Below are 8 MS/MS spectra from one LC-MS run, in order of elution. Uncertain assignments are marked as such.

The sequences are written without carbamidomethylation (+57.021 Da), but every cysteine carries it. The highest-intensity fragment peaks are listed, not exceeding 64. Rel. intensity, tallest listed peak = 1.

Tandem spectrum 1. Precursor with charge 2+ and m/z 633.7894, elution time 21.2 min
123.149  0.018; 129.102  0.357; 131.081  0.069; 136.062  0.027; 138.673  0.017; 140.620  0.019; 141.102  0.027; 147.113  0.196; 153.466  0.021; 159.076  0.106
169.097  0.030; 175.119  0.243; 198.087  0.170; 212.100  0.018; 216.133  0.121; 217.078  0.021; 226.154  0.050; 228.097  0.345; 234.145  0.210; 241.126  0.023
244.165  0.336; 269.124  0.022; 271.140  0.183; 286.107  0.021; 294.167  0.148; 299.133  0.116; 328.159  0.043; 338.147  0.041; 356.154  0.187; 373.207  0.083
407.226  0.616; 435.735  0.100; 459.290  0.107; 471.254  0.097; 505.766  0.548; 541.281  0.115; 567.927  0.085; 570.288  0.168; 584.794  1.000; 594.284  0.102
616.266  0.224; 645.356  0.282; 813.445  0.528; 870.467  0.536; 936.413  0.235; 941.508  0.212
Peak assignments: {"y8++": 407.226, "y11-H3PO4++": 505.766, "y9": 870.467, "y8": 813.445, "y1-H2O": 129.102, "b3-H3PO4": 228.097, "y2": 244.165, "y6": 645.356, "y10": 941.508, "y1": 147.113, "b5-H3PO4": 356.154, "int PAGESK": 570.288, "int SK": 216.133, "b4-H3PO4": 299.133, "y12-H3PO4++": 541.281, "y4": 459.290, "b2": 159.076, "y9++": 435.735, "y10++": 471.254, "a2": 131.081, "y2-H2O": 226.154, "int PA": 169.097, "int PA-CO": 141.102}
Rank 1: SAS[+79.9663]AGPAGESKPK
How sure: 99%
Theoretical neutral mass: 1265.5653 Da
Precursor error: -0.8 ppm
Matched intensity: 64%
Protein: E3 ubiquitin-protein ligase RNF10 (RNF10, Q8N5U6)
Organism: Homo sapiens

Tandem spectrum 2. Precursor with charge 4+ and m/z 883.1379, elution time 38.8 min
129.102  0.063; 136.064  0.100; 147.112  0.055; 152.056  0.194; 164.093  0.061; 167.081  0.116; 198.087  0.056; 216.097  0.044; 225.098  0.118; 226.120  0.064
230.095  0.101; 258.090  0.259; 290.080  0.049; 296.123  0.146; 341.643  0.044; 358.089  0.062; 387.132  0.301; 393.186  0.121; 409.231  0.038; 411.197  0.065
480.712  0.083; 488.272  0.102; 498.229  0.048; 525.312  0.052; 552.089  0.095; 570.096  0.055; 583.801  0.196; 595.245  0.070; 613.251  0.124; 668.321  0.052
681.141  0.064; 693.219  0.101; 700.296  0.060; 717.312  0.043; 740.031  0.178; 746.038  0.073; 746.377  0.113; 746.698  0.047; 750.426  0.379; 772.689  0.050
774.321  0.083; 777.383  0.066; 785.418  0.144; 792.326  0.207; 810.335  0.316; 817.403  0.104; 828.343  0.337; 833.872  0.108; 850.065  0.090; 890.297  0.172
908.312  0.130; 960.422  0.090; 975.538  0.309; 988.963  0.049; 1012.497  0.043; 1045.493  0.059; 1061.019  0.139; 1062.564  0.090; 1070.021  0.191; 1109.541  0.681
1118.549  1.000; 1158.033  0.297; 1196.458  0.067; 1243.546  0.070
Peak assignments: {"y21++": 1118.549, "y21-H2O++": 1109.541, "y6": 750.426, "b8-H3PO4": 810.335, "y8": 975.538, "int PCE": 387.132, "int PC": 258.090, "y20++": 1070.021, "b8-H2O": 890.297, "y20-H2O++": 1061.019, "b8": 908.312, "b6": 613.251, "b4-H2O": 393.186, "b2": 225.098, "y21+++ M+1": 746.377, "y8++": 488.272, "int PC-CO": 230.095, "y9": 1062.564, "y21+++": 746.038, "b6-H2O": 595.245, "b11-H3PO4": 1196.458, "b4": 411.197, "y1-H2O": 129.102, "int SQ-H2O": 198.087, "y1": 147.112, "y4": 525.312, "int CE": 290.080, "b5": 498.229, "b7-H3PO4++": 341.643, "int SQ": 216.097, "y19-H2O++": 1012.497}
Rank 1: HSSVSDS[+79.9663]QPCEPPSVGTEYSQGASPQPQHQLK
How sure: 55%
Other candidates: HSSVSDSQPCEPPS[+79.9663]VGTEYSQGASPQPQHQLK, 15%; HSSVSDSQPCEPPSVGTEYS[+79.9663]QGASPQPQHQLK, 10%
Localization is not certain.

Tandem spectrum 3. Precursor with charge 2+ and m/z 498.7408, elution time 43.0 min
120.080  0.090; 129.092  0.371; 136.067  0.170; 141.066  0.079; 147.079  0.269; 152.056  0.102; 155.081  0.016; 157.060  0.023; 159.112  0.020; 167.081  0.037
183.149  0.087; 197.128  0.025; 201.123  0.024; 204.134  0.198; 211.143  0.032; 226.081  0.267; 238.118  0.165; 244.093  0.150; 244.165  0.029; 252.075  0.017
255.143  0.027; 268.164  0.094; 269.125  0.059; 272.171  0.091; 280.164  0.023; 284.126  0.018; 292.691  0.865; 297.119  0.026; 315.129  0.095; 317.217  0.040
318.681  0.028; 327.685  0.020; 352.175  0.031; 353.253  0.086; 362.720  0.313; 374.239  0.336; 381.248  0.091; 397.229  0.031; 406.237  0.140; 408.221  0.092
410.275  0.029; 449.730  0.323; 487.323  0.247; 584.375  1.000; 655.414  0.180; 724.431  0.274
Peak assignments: {"y6": 584.375, "y6++": 292.691, "y4": 374.239, "y8-H3PO4++": 362.720, "y8-H3PO4": 724.431, "a2": 147.079, "y5": 487.323, "y2": 204.134, "y7": 655.414, "b3-H3PO4": 244.093, "y9-H3PO4++": 406.237, "b4-H3PO4": 315.129, "int PLG": 268.164, "int PLGL": 381.248, "int PL-CO": 183.149, "y3": 317.217, "int PL": 211.143, "y5++": 244.165, "b2-H2O": 157.060}
Rank 1: SSS[+79.9663]APLGLGK
How sure: 90%
Other candidates: SS[+79.9663]SAPLGLGK, 5%
Localization is not certain.
Theoretical neutral mass: 995.4689 Da
Precursor error: -1.8 ppm
Matched intensity: 66%
Protein: Fibrosin-1-like protein (FBRSL1, Q9HCM7)
Organism: Homo sapiens

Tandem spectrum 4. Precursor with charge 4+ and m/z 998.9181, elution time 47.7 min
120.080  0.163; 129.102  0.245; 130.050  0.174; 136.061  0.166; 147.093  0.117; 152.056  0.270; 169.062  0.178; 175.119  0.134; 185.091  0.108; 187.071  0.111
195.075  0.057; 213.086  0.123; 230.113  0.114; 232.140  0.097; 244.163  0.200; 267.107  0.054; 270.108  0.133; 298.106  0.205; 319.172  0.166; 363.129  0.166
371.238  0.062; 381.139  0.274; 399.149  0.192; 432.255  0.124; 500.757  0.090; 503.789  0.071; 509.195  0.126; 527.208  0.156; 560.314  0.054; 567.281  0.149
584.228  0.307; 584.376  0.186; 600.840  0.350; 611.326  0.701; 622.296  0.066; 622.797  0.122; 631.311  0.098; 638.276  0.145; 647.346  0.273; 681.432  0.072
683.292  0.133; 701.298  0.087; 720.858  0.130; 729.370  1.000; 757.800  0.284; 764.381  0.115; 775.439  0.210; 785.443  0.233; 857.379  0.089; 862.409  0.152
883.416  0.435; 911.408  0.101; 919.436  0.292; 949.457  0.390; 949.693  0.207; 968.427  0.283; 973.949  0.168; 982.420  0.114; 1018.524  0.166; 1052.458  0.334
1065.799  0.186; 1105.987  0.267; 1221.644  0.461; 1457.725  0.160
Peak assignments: {"y13++": 729.370, "b6-H2O": 584.228, "y17-H3PO4++": 968.427, "y6": 647.346, "y19-H3PO4++": 1105.987, "y7": 775.439, "b3-H2O": 298.106, "b4-H2O": 399.149, "b2-H2O": 169.062, "y9": 1018.524, "y3": 319.172, "immonium F": 120.080, "y13": 1457.725, "b5-H2O": 527.208, "y10++": 567.281, "y1": 175.119, "b7-H2O": 683.292, "y13-NH3++": 720.858, "y4": 432.255, "y11-NH3++": 622.797, "int TQ": 230.113, "b2": 187.071, "int SP": 185.091, "y16-H3PO4++": 911.408, "y11++": 631.311, "y2": 232.140, "y9-H2O++": 500.757, "int EH": 267.107, "y5": 560.314}
Rank 1: EGETQGVAFEHESPADFQNS[+79.9663]QS[+79.9663]PVQDQDKSQLSGR
How sure: 98%
Theoretical neutral mass: 3991.6535 Da
Precursor error: -2.6 ppm
Matched intensity: 42%
Protein: RNA-binding protein 6 (RBM6, P78332)
Organism: Homo sapiens

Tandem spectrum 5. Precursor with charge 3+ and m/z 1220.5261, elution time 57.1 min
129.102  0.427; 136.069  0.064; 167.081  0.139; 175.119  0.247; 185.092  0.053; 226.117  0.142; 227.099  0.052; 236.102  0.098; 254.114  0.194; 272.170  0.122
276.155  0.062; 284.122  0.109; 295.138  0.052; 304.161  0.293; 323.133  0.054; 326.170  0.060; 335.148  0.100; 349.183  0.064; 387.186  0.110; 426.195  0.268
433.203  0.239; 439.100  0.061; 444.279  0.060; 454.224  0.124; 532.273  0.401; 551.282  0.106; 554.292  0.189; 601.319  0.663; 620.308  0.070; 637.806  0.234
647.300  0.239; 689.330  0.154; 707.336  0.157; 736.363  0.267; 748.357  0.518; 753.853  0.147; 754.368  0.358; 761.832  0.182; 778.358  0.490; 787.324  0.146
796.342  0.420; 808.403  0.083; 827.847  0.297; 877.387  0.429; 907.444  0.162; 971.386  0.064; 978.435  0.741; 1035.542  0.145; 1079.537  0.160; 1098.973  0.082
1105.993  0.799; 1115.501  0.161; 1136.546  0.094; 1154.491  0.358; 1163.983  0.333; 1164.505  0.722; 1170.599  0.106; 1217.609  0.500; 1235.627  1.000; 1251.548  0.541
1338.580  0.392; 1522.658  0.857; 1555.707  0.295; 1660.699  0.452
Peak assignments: {"b13": 1235.627, "y13": 1522.658, "y8": 978.435, "y9": 1164.505, "y10": 1251.548, "b13-H2O": 1217.609, "y7": 877.387, "y14-H3PO4++": 796.342, "y4": 532.273, "y11": 1338.580, "b8": 754.368, "y21-H3PO4++": 1163.983, "y2": 304.161, "int PGAAE": 426.195, "b8-H2O": 736.363, "y1": 175.119, "y5": 647.300, "y3": 433.203, "b6": 554.292, "y13++": 761.832, "b11": 1079.537, "int PGA": 226.117, "int PS-H2O": 167.081, "b12": 1136.546, "int PEV": 326.170, "int PS": 185.092}
Rank 1: EAKPGAAEPEVGVPSSLS[+79.9663]PSS[+79.9663]PSSSWTETDVEER
How sure: 55%
Other candidates: EAKPGAAEPEVGVPSS[+79.9663]LSPSS[+79.9663]PSSSWTETDVEER, 15%; EAKPGAAEPEVGVPS[+79.9663]SLSPSS[+79.9663]PSSSWTETDVEER, 10%; EAKPGAAEPEVGVPSSLSPS[+79.9663]S[+79.9663]PSSSWTETDVEER, 5%
Localization is not certain.
Protein: 2',5'-phosphodiesterase 12 (PDE12, Q6L8Q7)
Organism: Homo sapiens

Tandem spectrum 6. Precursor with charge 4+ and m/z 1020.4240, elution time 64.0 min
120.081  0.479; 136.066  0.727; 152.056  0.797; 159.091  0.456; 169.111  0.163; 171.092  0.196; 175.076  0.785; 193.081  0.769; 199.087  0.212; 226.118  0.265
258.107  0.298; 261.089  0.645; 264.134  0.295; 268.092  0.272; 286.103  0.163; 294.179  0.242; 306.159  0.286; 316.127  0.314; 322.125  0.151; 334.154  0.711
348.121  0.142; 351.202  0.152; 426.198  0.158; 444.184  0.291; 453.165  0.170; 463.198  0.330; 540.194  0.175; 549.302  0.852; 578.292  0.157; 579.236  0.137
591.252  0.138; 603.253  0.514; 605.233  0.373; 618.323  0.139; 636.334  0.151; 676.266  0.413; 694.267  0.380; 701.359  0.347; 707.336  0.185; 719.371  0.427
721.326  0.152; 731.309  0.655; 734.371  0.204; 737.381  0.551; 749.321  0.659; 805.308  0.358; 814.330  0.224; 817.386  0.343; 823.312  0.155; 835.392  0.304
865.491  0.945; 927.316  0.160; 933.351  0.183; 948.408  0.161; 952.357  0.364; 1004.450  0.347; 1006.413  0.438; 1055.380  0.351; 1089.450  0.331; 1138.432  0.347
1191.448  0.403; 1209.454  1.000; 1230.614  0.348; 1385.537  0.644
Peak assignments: {"int PTGPPV": 549.302, "y2": 193.081, "b2": 334.154, "b6": 749.321, "b6-H2O": 731.309, "y13": 1385.537, "immonium F": 120.081, "immonium W": 159.091, "y10": 1006.413, "int PTT[+79.9663]PQA": 676.266, "int PTT[+79.9663]PQ": 605.233, "b9": 1004.450, "y11-H3PO4": 1089.450, "b3": 463.198, "int EGA": 258.107, "int WEQ": 444.184, "a2": 306.159, "int GAP": 226.118, "int PPV": 294.179, "int PPDDD": 540.194, "y4": 453.165, "int PQAE": 426.198, "a6": 721.326, "int GPPV": 351.202, "y3": 322.125, "int MES": 348.121, "b4": 591.252}
Rank 1: FWEQSAPTGPPVSTPGPPDDDEEEGAPTT[+79.9663]PQAEGAMESS
How sure: 60%
Other candidates: FWEQSAPTGPPVST[+79.9663]PGPPDDDEEEGAPTTPQAEGAMESS, 15%; FWEQSAPTGPPVS[+79.9663]TPGPPDDDEEEGAPTTPQAEGAMESS, 5%
Localization is not certain.
Protein: Zinc finger and BTB domain-containing protein 7B (ZBTB7B, O15156)
Organism: Homo sapiens

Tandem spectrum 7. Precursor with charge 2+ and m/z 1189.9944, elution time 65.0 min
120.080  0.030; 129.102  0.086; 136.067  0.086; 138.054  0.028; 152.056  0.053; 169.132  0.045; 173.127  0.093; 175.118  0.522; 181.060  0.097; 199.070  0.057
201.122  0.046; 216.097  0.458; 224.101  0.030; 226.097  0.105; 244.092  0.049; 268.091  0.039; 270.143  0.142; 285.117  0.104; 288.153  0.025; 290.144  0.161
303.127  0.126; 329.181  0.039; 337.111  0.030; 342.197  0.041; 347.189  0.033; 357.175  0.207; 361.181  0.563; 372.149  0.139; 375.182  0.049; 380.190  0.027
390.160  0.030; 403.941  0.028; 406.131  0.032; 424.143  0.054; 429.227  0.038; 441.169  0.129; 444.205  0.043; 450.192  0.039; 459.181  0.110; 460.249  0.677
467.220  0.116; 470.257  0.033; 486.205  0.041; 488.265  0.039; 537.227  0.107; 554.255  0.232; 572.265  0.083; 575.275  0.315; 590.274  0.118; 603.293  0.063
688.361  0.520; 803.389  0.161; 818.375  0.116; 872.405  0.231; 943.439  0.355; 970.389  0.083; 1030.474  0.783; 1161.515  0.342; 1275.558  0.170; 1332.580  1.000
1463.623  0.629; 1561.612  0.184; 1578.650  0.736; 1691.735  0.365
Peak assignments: {"y13-H3PO4": 1332.580, "y10-H3PO4": 1030.474, "y15-H3PO4": 1578.650, "y4": 460.249, "y14-H3PO4": 1463.623, "y3": 361.181, "y1": 175.118, "y6": 688.361, "b2": 216.097, "y16-H3PO4": 1691.735, "y9-H3PO4": 943.439, "y11-H3PO4": 1161.515, "y5": 575.275, "y8-H3PO4": 872.405, "y12-H3PO4": 1275.558, "y7": 803.389, "y2": 290.144, "int SSL-H2O": 270.143, "b4-H2O": 372.149, "b3": 303.127, "b6": 590.274, "b5-H2O": 459.181, "b3-H2O": 285.117, "int SL-CO": 173.127, "b6-H2O": 572.265, "y8": 970.389, "b2-NH3": 199.070, "int SSSL": 375.182, "int SL": 201.122, "b4": 390.160, "int SSL": 288.153}
Rank 1: SQSSSLLDMGNMSAS[+79.9663]DLDVADR
How sure: 99%
Theoretical neutral mass: 2377.9767 Da
Precursor error: -1.0 ppm
Matched intensity: 80%
Protein: Exocyst complex component 1 (EXOC1, Q9NV70)
Organism: Homo sapiens

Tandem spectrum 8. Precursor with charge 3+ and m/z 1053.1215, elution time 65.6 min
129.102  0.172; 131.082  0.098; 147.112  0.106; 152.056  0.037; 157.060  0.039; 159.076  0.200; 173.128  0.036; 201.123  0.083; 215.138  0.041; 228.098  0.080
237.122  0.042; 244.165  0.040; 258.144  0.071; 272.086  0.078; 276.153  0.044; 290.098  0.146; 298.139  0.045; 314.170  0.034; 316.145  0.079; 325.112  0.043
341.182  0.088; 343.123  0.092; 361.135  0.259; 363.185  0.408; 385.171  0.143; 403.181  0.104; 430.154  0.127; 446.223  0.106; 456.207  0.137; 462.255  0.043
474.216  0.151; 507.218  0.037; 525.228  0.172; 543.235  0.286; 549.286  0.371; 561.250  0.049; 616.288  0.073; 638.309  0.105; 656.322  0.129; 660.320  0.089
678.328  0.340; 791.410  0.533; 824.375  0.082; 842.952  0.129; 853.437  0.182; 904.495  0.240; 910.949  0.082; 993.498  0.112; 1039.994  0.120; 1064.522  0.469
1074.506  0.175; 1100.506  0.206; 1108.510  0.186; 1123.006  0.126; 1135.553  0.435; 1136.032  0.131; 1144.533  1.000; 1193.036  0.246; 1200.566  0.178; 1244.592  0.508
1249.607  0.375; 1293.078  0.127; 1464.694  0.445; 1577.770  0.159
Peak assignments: {"y7": 791.410, "y9": 1064.522, "y13": 1464.694, "y10": 1135.553, "y3": 363.185, "y11": 1249.607, "y5": 549.286, "y6": 678.328, "b6-H2O": 543.235, "b4": 361.135, "y8": 904.495, "b2": 159.076, "y15++": 853.437, "y19-H3PO4++": 1074.506, "y1-H2O": 129.102, "y14": 1577.770, "b5": 474.216, "int SSD": 290.098, "b5-H2O": 456.207, "b7-H2O": 656.322, "y18++": 1039.994, "a5": 446.223, "y1": 147.112, "int SSDL": 403.181, "a2": 131.082, "b4-H2O": 343.123, "y6-H2O": 660.320, "int LS": 201.123, "y16++": 910.949, "b3-H2O": 228.098, "int SSD-H2O": 272.086, "y2-H2O": 258.144, "b6": 561.250, "y2": 276.153, "y4": 462.255, "int LS-CO": 173.128}
Rank 1: ASSDLSIAS[+79.9663]S[+79.9663]EEDKLSQNACILESVSEK
How sure: 90%
Other candidates: ASSDLS[+79.9663]IASS[+79.9663]EEDKLSQNACILESVSEK, 10%
Localization is not certain.
Theoretical neutral mass: 3156.3459 Da
Precursor error: -1.0 ppm
Matched intensity: 62%
Protein: STE20-like serine/threonine-protein kinase (SLK, Q9H2G2)
Organism: Homo sapiens

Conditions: The origin of the sample is Homo sapiens. Sample details: material: cancer cell line. Digestion was done with trypsin. MS instrument: Q Exactive Plus.